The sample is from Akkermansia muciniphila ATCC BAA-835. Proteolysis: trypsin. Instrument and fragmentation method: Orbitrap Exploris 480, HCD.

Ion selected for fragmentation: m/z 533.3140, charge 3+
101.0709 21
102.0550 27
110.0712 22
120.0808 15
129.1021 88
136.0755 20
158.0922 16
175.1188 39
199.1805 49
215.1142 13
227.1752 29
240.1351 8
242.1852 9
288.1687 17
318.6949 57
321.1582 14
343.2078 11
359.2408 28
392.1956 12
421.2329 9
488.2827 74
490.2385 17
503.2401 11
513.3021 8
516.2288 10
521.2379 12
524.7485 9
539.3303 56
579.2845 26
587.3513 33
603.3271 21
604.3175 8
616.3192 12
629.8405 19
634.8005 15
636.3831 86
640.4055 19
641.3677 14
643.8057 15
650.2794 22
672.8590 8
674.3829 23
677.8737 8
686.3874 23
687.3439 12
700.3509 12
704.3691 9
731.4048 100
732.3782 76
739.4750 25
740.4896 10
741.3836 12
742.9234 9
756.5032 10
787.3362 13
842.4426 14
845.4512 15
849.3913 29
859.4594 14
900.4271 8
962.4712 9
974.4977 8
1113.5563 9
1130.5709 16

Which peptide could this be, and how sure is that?
ILLKGDVQGSVEAIR
Confidence in the match: very strong

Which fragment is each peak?
y1 at 175.1188 | y3 at 359.2408 | y4 at 488.2827 | y5 at 587.3513 | y6 at 674.3829 | y7 at 731.4048 | y8 at 859.4594 | y11 at 1130.5709 | y12^2 at 629.8405 | y13^2 at 686.3874 | y14^2 at 742.9234 | b2 at 227.1752 | b6 at 640.4055 | b7 at 739.4750 | y1-NH3 at 158.0922 | y8-NH3 at 842.4426 | y8-H2O^2 at 421.2329 | y11-NH3 at 1113.5563 | y13-NH3^2 at 677.8737 | a2 at 199.1805 | Imm-Q at 101.0709 | Imm-E at 102.0550

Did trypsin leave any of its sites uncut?
After K4; 1 in total.